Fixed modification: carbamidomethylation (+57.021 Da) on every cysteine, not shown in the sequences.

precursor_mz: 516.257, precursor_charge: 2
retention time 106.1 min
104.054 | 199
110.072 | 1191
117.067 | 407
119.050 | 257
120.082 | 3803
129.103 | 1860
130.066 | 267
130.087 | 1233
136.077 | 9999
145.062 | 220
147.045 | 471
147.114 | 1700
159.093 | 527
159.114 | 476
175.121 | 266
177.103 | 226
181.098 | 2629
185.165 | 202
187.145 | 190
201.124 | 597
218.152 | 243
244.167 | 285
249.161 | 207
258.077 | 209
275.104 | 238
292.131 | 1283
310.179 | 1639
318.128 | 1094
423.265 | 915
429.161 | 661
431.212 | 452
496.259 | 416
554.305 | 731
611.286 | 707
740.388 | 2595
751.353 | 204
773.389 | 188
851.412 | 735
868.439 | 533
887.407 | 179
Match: YQWMLYK, 99%
Modifications: none
Elemental formula: C51H70N10O11S
Backbone bonds with an ion: 6 of 6
Source protein: Nesprin-3 (SYNE3, Q6ZMZ3)
Residues: 880-886
Organism: Homo sapiens
Precursor neutral mass: 1030.499 Da
Order taken from the database: none
Peak labels: 136.077 = immonium Y; 740.388 = y5; 129.103 = y1-H2O; 147.114 = y1; 310.179 = y2; 292.131 = b2; 130.087 = y1-NH3; 318.128 = int. WM; 423.265 = y3; 851.412 = y6-NH3; 554.305 = y4; 868.439 = y6; 159.093 = immonium W; 431.212 = int. WML; 275.104 = b2-NH3; 104.054 = immonium M

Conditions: The sample is from Homo sapiens. The sample was digested using trypsin. For these spectra the fragmentation method was HCD.